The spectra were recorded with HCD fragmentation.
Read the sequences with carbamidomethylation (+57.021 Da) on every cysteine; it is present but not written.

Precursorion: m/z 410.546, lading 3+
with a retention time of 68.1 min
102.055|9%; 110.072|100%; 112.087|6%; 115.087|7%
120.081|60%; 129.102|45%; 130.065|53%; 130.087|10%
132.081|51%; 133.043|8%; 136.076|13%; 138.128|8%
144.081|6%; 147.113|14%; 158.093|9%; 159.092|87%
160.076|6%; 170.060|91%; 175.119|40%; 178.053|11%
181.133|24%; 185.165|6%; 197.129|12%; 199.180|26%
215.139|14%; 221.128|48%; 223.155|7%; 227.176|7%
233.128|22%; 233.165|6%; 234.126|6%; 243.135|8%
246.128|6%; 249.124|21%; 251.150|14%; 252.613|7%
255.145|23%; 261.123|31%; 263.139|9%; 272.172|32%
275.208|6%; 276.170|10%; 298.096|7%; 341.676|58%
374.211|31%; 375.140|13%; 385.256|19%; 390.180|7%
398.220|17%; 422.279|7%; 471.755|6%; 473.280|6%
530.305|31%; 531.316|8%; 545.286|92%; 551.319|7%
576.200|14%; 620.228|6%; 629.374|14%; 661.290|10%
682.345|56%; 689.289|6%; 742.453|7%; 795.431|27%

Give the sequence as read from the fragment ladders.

With m/z 410.546 and charge 3+, the precursor has a neutral mass of 1228.616 Da.

y series, C-terminal residue first, counted from water plus a proton (19.018):
y1 175.119: +156.101 = R
y2 272.172: +97.053 = P
y3 385.256: +113.084 = L/I
y4 545.286: +160.030 = C(+57.02)
y5 682.345: +137.059 = H
y6 795.431: +113.086 = L/I
Step from the final y ion to the whole peptide (MH+): 434.19 = a gap, left open

Partial sequence: [434.19 Da]LHCLPR. Leu and Ile weigh the same, so both are written L.

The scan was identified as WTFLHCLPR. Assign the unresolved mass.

WTF accounts for the 434.19 gap (calc. 434.195).
The peptide's calculated mass is 1228.618 Da.

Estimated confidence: confident, 99%
Fragment assignments: 110.072: imm. H | 112.087: imm. R-NH3 | 120.081: imm. F | 133.043: imm. C(cam) | 158.093: y_1-NH3 | 159.092: imm. W | 175.119: y_1 | 221.128: int TF-CO | 223.155: int LH-CO | 249.124: int TF | 251.150: int LH | 255.145: y_2-NH3 | 272.172: y_2 | 298.096: int HC | 341.676: y_5++ | 385.256: y_3 | 398.220: y_6++ | 471.755: y_7++ | 545.286: y_4 | 682.345: y_5 | 795.431: y_6